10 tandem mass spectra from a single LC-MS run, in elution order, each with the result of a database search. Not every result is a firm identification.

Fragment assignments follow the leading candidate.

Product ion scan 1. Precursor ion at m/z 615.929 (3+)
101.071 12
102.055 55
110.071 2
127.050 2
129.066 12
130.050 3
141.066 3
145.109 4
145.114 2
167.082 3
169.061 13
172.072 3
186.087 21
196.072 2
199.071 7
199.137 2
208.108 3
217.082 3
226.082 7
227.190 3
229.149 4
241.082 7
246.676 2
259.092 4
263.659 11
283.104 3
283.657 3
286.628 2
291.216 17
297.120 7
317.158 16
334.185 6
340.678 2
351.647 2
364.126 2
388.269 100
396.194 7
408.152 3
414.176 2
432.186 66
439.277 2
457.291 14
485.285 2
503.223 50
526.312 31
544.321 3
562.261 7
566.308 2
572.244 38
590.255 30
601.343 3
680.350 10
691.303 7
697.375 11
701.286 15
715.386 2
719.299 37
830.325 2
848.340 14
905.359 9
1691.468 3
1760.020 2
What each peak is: y(2) 388.269, b(3) 432.186, immonium E 102.055, b(4) 503.223, b(5)-H2O 572.244, b(6) 719.299, b(5) 590.255, GQ internal 186.087, y(1) 291.216, b(2) 317.158, b(6)-H2O 701.286, b(7) 848.340, y(3)-H3PO4 457.291, immonium Q 101.071, b(8) 905.359, a(5) 562.261, SE-H2O internal 199.071, EE-H2O internal 241.082, a(6) 691.303, y(3)-H3PO4^2 229.149, whole tag 145.109, EE internal 259.092, SE internal 217.082, y(4)-H3PO4 544.321, NG internal 172.072, y(5)-H3PO4 601.343, b(7)-H2O 830.325, y(6)-H3PO4 715.386, b(3)-H2O 414.176
Potential peptides: {"(itraq4)-GDDASEEGQNGSS(ph)PK(itraq4)": "98%"}
Modifications: an iTRAQ 4-plex tag on the N-terminus, phosphorylation on S13 and an iTRAQ 4-plex tag on K15; Precursor neutral mass: 1844.765 Da

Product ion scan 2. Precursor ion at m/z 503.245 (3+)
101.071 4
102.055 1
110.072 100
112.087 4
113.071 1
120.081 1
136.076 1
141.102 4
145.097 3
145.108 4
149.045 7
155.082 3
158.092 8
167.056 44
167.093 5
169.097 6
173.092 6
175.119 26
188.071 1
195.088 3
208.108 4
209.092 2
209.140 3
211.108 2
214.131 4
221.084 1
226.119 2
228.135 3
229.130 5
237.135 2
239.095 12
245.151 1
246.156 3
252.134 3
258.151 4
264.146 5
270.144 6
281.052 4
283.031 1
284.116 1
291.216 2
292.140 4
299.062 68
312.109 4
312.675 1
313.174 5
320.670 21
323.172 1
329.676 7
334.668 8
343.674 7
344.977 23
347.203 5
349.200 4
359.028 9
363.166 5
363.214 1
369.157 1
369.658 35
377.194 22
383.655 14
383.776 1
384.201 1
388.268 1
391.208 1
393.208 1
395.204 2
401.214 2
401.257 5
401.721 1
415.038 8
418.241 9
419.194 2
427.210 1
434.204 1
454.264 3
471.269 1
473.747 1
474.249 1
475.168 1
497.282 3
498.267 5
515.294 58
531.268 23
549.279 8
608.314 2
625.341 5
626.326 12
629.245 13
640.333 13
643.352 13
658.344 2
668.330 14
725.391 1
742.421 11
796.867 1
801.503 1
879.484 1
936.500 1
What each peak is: immonium H 110.072, y(5) 515.294, y(1) 175.119, b(4)-H3PO4 531.268, b(2)-H3PO4 377.194, b(5)-H3PO4 668.330, b(5)^2 383.655, y(6) 643.352, b(4) 629.245, y(6)-NH3 626.326, y(7) 742.421, y(4) 418.241, y(1)-NH3 158.092, b(5)-H3PO4^2 334.668, PA internal 169.097, AT internal 173.092, PAT internal 270.144, y(6)-H2O^2 313.174, y(5)-NH3 498.267, GH-CO internal 167.093, y(3) 347.203, y(6)-H2O 625.341, y(2)-NH3 229.130, immonium R-NH3 112.087, b(1) 312.109, immonium Q 101.071, y(5)^2 258.151, PGH internal 292.140, whole tag 145.108, PA-CO internal 141.102, y(2) 246.156, y(5)-H2O 497.282, PAT-H2O internal 252.134, HV-CO internal 209.140, PG internal 155.082, GH internal 195.088, VQ internal 228.135, AT-CO internal 145.097, QP internal 226.119, y(4)-NH3 401.214, HV internal 237.135, y(9) 936.500, b(3)-H3PO4 474.249, b(6)-H3PO4^2 384.201, y(8) 879.484, y(7)-NH3 725.391, immonium Y 136.076, b(2) 475.168, a(1) 284.116, PGHV internal 391.208
Potential peptides: {"(itraq4)-S(ph)YPGHVQPATAR": "99%"}
Modifications: an iTRAQ 4-plex tag on the N-terminus and phosphorylation on S1; Precursor neutral mass: 1506.713 Da

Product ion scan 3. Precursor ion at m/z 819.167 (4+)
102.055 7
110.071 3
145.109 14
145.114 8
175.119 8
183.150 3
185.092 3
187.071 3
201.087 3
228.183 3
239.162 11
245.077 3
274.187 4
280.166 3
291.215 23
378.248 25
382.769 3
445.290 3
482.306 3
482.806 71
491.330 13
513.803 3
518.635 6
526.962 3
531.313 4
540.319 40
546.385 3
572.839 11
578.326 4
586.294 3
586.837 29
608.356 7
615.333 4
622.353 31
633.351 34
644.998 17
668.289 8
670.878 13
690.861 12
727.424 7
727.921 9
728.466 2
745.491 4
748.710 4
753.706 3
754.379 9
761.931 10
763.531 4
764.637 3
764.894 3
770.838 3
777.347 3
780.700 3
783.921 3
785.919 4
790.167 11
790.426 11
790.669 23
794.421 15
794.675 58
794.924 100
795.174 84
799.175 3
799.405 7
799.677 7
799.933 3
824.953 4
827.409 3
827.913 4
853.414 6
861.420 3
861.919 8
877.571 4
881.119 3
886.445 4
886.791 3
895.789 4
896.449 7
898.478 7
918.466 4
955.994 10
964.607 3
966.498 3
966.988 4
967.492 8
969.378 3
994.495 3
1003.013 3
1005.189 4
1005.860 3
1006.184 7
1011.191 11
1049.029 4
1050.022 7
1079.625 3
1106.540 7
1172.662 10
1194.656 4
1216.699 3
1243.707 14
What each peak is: precursor-H3PO4^4 13C 794.924, precursor-H3PO4^4 13C2 795.174, y(6)^2 482.806, precursor-H3PO4^4 794.675, y(7)^2 540.319, y(9)^2 633.351, b(9)^2 622.353, b(8)^2 586.837, y(2) 378.248, y(1) 291.215, whole tag 145.109, b(9) 1243.707, y(3) 491.330, b(10)^2 670.878, y(10)^2 690.861, b(12)-H3PO4^2 761.931, b(16)-H3PO4^2 955.994, b(8) 1172.662, b(11)^2 13C 727.921, y(14)-H3PO4^2 861.919, y(16)-H3PO4^2 13C 967.492, b(19)-H3PO4^2 1106.540, b(11)^2 727.424, b(15)-H3PO4^2 898.478, immonium E 102.055, y(7)-H2O^2 531.313, b(18)-H3PO4^2 1049.029, y(15)-H3PO4^2 918.466, b(4) 745.491, y(1)-NH3 274.187, y(5) 877.571, y(13)^2 13C 827.913, b(8)-NH3^2 578.326, y(8) 1194.656, y(4) 763.531, y(16)-H3PO4^2 966.988, ED internal 245.077, EA internal 201.087, y(6) 964.607, b(7)-NH3^2 513.803, y(13)^2 827.409, DA internal 187.071, y(7) 1079.625, b(4)-NH3 728.466
Potential peptides: {"(itraq4)-K(itraq4)TARPNSEAPLS(ph)GSEDADDSNK(itraq4)LSK(itraq4)": "95%"}
Modifications: an iTRAQ 4-plex tag on the N-terminus, an iTRAQ 4-plex tag on K1, phosphorylation on S12, an iTRAQ 4-plex tag on K22 and an iTRAQ 4-plex tag on K25; Precursor neutral mass: 3272.639 Da

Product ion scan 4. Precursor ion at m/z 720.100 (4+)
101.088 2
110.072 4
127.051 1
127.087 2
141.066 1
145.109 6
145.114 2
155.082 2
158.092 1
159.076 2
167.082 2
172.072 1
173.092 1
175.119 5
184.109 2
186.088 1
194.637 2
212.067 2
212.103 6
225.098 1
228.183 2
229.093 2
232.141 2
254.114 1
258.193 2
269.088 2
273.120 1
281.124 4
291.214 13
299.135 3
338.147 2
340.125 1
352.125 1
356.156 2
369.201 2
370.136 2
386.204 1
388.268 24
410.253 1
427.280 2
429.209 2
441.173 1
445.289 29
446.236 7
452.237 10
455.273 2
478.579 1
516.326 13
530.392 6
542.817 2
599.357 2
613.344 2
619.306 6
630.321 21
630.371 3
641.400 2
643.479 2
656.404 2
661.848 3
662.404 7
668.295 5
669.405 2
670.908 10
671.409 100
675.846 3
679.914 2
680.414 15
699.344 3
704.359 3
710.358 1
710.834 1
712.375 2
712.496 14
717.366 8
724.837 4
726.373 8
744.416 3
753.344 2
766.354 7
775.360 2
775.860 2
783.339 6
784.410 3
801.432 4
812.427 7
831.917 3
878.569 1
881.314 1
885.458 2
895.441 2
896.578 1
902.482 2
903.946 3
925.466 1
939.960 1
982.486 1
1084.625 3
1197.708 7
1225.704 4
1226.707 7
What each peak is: y(3) 445.289, y(2) 388.268, y(4) 516.326, y(1) 291.214, b(3)-H3PO4 452.237, b(12)-H3PO4^2 726.373, b(12)-H2O^2 766.354, whole tag 145.109, b(6)-H3PO4 783.339, b(10)-H3PO4^2 619.306, b(10)^2 668.295, b(11)^2 724.837, immonium H 110.072, PNS-H2O internal 281.124, y(7) 801.432, y(7)-NH3 784.410, b(14)-H3PO4^2 831.917, y(5) 630.371, PNS internal 299.135, b(11)-H3PO4^2 675.846, b(16)-H3PO4^2 903.946, y(6) 744.416, b(2) 369.201, ARLN internal 455.273, y(3)-H2O 427.280, b(1) 232.141, y(2)^2 194.637, PNSG internal 356.156, y(8) 902.482, y(5)-NH3 613.344, b(12)^2 13C 775.860, b(12)^2 775.360, b(6) 881.314, TGN internal 273.120
Potential peptides: {"(itraq4)-SHT(ph)SEDARLNITPNSGATGNNAGPK(itraq4)": "70%", "(itraq4)-SHTS(ph)EDARLNITPNSGATGNNAGPK(itraq4)": "25%"}
The fragments leave the site open.
Precursor neutral mass: 2876.371 Da

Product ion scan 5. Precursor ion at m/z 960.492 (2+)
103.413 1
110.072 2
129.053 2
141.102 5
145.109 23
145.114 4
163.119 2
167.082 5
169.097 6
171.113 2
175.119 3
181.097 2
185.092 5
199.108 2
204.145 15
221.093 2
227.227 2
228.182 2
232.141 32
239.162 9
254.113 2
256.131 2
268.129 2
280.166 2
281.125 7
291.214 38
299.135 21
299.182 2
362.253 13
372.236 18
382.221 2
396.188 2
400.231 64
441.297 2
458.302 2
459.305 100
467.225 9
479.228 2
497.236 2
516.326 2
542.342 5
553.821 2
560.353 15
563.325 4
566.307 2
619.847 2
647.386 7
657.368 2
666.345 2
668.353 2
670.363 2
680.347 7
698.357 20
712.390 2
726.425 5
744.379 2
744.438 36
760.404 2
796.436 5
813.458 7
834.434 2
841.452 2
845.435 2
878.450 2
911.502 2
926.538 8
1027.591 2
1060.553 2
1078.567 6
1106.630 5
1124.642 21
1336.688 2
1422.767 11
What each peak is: y(3) 459.305, b(3) 400.231, y(1) 291.214, y(6) 744.438, b(1) 232.141, whole tag 145.109, PSN internal 299.135, y(10)-H3PO4 1124.642, b(6) 698.357, a(3) 372.236, y(4) 560.353, a(1) 204.145, y(2) 362.253, y(13)-H3PO4 1422.767, PAPSN internal 467.225, y(8)-H3PO4 926.538, y(7)-H3PO4 813.458, PSN-H2O internal 281.125, b(6)-H2O 680.347, y(5) 647.386, PA internal 169.097, b(10)-H3PO4 1078.567, y(6)-H2O 726.425, PA-CO internal 141.102, PS-H2O internal 167.082, PS internal 185.092, y(4)-H2O 542.342, y(9)-H3PO4 1027.591, precursor-H3PO4^2 911.502, PT-CO internal 171.113, b(5)-H2O 566.307, b(8)-H2O 878.450, PT internal 199.108, y(3)-H2O 441.297, b(3)-H2O 382.221, APS internal 256.131, y(11)-H3PO4^2 619.847, PSNPT internal 497.236, a(6) 670.363, PSNP internal 396.188, PT-H2O internal 181.097
Potential peptides: {"(itraq4)-SPAPSNPTLS(ph)PSTPAK(itraq4)": "99%"}
Modifications: an iTRAQ 4-plex tag on the N-terminus, phosphorylation on S10 and an iTRAQ 4-plex tag on K16; Precursor neutral mass: 1918.969 Da

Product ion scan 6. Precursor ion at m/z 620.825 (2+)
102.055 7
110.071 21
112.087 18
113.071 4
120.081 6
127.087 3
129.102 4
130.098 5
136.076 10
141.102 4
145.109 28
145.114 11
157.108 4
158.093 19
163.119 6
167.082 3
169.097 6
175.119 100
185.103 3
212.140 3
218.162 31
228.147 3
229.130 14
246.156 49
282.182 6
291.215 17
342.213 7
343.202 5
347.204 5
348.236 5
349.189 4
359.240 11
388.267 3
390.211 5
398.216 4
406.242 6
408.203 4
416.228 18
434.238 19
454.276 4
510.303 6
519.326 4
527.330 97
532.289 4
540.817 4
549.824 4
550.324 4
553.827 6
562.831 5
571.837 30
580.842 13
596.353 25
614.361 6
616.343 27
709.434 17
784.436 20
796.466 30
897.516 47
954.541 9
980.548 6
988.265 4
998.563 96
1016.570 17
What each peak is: y(1) 175.119, y(5) 527.330, b(1) 246.156, b(8)-H3PO4 897.516, a(1) 218.162, y(8)-H3PO4 796.466, precursor-H3PO4^2 571.837, whole tag 145.109, b(5)-H3PO4 616.343, y(6)-H3PO4 596.353, b(7)-H3PO4 784.436, y(1)-NH3 158.093, b(3) 434.238, b(3)-H2O 416.228, immonium R-NH3 112.087, y(7)-H3PO4 709.434, y(2)-NH3 229.130, y(3) 359.240, y(3)-NH3 342.213, PA internal 169.097, a(3) 406.242, y(5)-NH3 510.303, PAL internal 282.182, b(2) 347.204, y(1)-H2O 157.108, PA-CO internal 141.102, y(2)-H2O 228.147
Potential peptides: {"(itraq4)-TTSIS(ph)PALAR": "99%"}
Modifications: an iTRAQ 4-plex tag on the N-terminus and phosphorylation on S5; Precursor neutral mass: 1239.635 Da

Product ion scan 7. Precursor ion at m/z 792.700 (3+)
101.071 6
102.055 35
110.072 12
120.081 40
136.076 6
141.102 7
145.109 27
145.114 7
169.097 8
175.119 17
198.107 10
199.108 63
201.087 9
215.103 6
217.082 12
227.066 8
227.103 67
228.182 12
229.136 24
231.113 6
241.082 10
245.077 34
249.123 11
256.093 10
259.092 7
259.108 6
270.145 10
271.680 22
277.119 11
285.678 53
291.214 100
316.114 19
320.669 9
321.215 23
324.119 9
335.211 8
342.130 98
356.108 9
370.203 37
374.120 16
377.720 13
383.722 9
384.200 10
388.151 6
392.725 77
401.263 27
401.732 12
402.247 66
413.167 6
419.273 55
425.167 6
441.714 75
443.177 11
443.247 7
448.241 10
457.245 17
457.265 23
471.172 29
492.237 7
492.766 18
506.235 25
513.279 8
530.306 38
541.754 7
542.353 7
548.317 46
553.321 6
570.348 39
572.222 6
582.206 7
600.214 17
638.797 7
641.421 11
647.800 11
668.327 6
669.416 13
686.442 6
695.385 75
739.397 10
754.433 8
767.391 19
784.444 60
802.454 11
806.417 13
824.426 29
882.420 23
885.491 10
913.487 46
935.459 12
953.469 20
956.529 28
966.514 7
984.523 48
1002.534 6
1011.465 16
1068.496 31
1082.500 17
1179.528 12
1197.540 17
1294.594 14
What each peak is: y(1) 291.214, PED internal 342.130, b(6)-H3PO4^2 392.725, b(6)^2 441.714, y(4) 695.385, PE internal 227.103, y(2)-NH3 402.247, PE-CO internal 199.108, b(6)-H3PO4 784.444, y(2) 419.273, b(4)-H3PO4^2 285.678, b(8)-H3PO4 984.523, y(3) 548.317, b(7)-H3PO4 913.487, immonium F 120.081, b(4)-H3PO4 570.348, y(3)-H2O 530.306, immonium E 102.055, DE internal 245.077, y(7) 1068.496, PEDE internal 471.172, y(5) 824.426, y(2)-H2O 401.263, whole tag 145.109, b(7)^2 506.235, b(3)-H3PO4^2 229.136, b(3)-H3PO4 457.265, b(6) 882.420, y(6) 953.469, b(5) 767.391, DEA internal 316.114, b(8)-H3PO4^2 492.766, b(8) 1082.500, b(7)-H3PO4^2 457.245, PEDEE internal 600.214, y(8) 1197.540, EDE internal 374.120, b(7) 1011.465, y(9) 1294.594, y(5)-H2O 806.417, b(5)-H3PO4 669.416, DE-CO internal 217.082, y(8)-H2O 1179.528, y(6)-H2O 935.459, EF internal 277.119, y(9)^2 647.800, EF-CO internal 249.123, EE-H2O internal 241.082, a(5) 739.397, b(5)^2 384.200, EA internal 201.087, EDE-H2O internal 356.108, PED-H2O internal 324.119, b(5)-H3PO4^2 335.211, DE-H2O internal 227.066, AP internal 169.097, EE internal 259.092, b(8)^2 541.754, AP-CO internal 141.102, y(9)-H2O^2 638.797, DEAP internal 413.167, EF-H2O internal 259.108, VD internal 215.103, immonium Q 101.071, b(4) 668.327
Potential peptides: {"(itraq4)-RSS(ph)LVDEAPEDEEFEQK(itraq4)": "65%", "(itraq4)-RS(ph)SLVDEAPEDEEFEQK(itraq4)": "30%"}
The fragments leave the site open.
Precursor neutral mass: 2375.078 Da

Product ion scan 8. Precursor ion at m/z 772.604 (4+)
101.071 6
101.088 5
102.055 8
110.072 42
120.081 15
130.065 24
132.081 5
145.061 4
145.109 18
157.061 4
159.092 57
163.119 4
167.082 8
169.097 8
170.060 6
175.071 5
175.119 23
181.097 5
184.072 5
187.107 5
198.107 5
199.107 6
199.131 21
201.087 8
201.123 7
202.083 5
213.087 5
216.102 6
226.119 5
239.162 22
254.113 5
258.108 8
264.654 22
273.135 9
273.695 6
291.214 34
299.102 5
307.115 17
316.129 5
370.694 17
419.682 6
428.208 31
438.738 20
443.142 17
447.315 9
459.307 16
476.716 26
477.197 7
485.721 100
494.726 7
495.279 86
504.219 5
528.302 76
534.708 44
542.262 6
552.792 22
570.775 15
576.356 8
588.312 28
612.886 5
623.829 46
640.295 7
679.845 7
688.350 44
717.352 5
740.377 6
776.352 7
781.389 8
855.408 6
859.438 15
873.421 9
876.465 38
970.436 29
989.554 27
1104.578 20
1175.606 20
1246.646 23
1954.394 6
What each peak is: b(8)-H3PO4^2 485.721, y(7)^2 495.279, b(4)-H3PO4 528.302, immonium W 159.092, y(10)^2 623.829, y(11)^2 688.350, b(8)^2 534.708, y(6) 876.465, y(1) 291.214, b(7)-H3PO4^2 428.208, b(8)-H3PO4 970.436, y(9)^2 588.312, y(7) 989.554, y(10) 1246.646, y(8)^2 552.792, b(4)-H3PO4^2 264.654, y(6)^2 438.738, y(9) 1175.606, y(8) 1104.578, whole tag 145.109, b(6)-H3PO4^2 370.694, PDDD internal 443.142, y(6)-NH3 859.438, b(10)-H3PO4^2 570.775, y(2) 447.315, y(14)-NH3^2 873.421, y(12)^2 781.389, AAD internal 258.108, y(3) 576.356, immonium E 102.055, EA internal 201.087, b(7)^2 477.197, b(6)^2 419.682, b(7)-H3PO4 855.408, b(9)-H3PO4^2 542.262, b(6)-H3PO4 740.377, PD internal 213.087, SN-H2O internal 184.072, WE internal 316.129, SN internal 202.083, SS internal 175.071, SS-H2O internal 157.061, GS internal 145.061
Potential peptides: {"(itraq4)-RSAS(ph)PDDDLGSSNWEAADLGNEERK(itraq4)": "90%", "(itraq4)-RS(ph)ASPDDDLGSSNWEAADLGNEERK(itraq4)": "10%"}
The fragments leave the site open.
Modifications: an iTRAQ 4-plex tag on the N-terminus, phosphorylation on S4 and an iTRAQ 4-plex tag on K25; Precursor neutral mass: 3086.387 Da

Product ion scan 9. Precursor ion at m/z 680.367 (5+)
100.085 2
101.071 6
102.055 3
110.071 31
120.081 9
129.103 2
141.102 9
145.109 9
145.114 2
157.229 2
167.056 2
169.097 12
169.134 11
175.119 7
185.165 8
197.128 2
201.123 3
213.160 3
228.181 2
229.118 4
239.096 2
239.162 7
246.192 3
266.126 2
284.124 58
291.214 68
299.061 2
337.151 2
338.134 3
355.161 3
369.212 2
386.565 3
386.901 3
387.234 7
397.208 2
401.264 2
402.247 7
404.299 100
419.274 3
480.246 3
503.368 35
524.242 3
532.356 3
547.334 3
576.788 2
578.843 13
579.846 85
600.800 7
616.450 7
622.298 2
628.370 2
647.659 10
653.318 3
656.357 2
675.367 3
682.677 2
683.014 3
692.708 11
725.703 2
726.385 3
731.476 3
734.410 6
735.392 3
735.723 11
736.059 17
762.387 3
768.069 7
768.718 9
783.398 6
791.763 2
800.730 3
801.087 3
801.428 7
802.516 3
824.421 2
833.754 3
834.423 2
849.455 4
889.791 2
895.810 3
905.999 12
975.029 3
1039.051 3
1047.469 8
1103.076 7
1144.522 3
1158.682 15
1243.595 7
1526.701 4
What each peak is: y(2) 404.299, b(7)-H3PO4^2 579.846, y(1) 291.214, PAD internal 284.124, y(3) 503.368, immonium H 110.071, b(7)-H3PO4 1158.682, b(13)-H3PO4^2 905.999, PA internal 169.097, PV-CO internal 169.134, whole tag 145.109, PA-CO internal 141.102, LV-CO internal 185.165, EK(itraq4) internal 402.247, b(16)-H3PO4^2 1103.076, y(4) 616.450, immonium Q 101.071, b(10)-H3PO4^2 734.410, b(10)^2 783.398, b(12)-H3PO4^2 849.455, DL internal 229.118, immonium E 102.055, LV internal 213.160, QEP internal 355.161, y(6) 802.516, b(14)^3 13C 683.014, DL-CO internal 201.123, b(18)^3 833.754, PVPAD internal 480.246, b(17)^3 800.730, y(5) 731.476, b(20)^3 889.791, b(8)-H3PO4^2 628.370, HQ internal 266.126, b(14)^3 682.677, QEP-H2O internal 337.151, PV internal 197.128, PADL internal 397.208
Potential peptides: {"(itraq4)-AEK(itraq4)GEK(itraq4)T(ph)PPDTELHQEPVPADLVLK(itraq4)": "99%"}
Modifications: an iTRAQ 4-plex tag on the N-terminus, an iTRAQ 4-plex tag on K3, an iTRAQ 4-plex tag on K6, phosphorylation on T7 and an iTRAQ 4-plex tag on K25; Precursor neutral mass: 3396.799 Da

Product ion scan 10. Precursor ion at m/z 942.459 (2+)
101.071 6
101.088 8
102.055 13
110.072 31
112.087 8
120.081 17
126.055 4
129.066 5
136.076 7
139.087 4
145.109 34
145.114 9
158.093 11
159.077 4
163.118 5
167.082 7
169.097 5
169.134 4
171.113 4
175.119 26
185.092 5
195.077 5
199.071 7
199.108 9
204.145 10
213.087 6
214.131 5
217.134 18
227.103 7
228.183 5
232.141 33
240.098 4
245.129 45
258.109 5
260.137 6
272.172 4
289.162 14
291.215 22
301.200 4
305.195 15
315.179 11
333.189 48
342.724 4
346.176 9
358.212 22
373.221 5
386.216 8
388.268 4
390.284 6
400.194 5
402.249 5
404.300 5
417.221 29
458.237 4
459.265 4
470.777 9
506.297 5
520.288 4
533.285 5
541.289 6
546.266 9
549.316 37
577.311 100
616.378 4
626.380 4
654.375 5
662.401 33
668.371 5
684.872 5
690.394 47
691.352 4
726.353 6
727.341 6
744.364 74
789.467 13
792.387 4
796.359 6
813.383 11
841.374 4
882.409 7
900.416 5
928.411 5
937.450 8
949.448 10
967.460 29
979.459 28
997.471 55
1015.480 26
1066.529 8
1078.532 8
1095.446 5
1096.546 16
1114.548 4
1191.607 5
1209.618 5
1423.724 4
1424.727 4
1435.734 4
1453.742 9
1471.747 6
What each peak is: b(4) 577.311, y(7) 744.364, y(10)-H3PO4 997.471, b(2) 333.189, b(5) 690.394, PF internal 245.129, a(4) 549.316, whole tag 145.109, b(1) 232.141, a(5) 662.401, y(4) 417.221, y(1) 175.119, PFI internal 358.212, PF-CO internal 217.134, immonium F 120.081, y(11)-H3PO4 1096.546, a(2) 305.195, y(3) 289.162, b(6) 789.467, immonium E 102.055, y(8)-H3PO4 813.383, b(2)-H2O 315.179, y(1)-NH3 158.093, a(1) 204.145, TP internal 199.108, y(14)-H3PO4 1453.742, y(5) 546.266, TPF internal 346.176, immonium R-NH3 112.087, PS-H2O internal 167.082, y(7)-H2O 726.353, y(7)-NH3 727.341, immonium Q 101.071, y(9)-H3PO4 900.416, y(12)-H3PO4 1209.618, PS internal 185.092, y(10) 1095.446, y(4)-NH3 400.194, y(2)-H2O 214.131, a(3) 402.249, EQ internal 258.109, TP-CO internal 171.113, EQ-H2O internal 240.098
Potential peptides: {"(itraq4)-STPFIVPSS(ph)PTEQGGR": "95%"}
Modifications: an iTRAQ 4-plex tag on the N-terminus and phosphorylation on S9; Precursor neutral mass: 1882.903 Da

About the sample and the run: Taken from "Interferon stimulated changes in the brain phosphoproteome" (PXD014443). In terms of species, the sample is from Mus musculus. Conditions of this sample: material: primary astrocytes; extract: singly phosphorylated peptides; fraction: 2. Proteolytic enzyme: trypsin. Mass spectrometer: Q Exactive.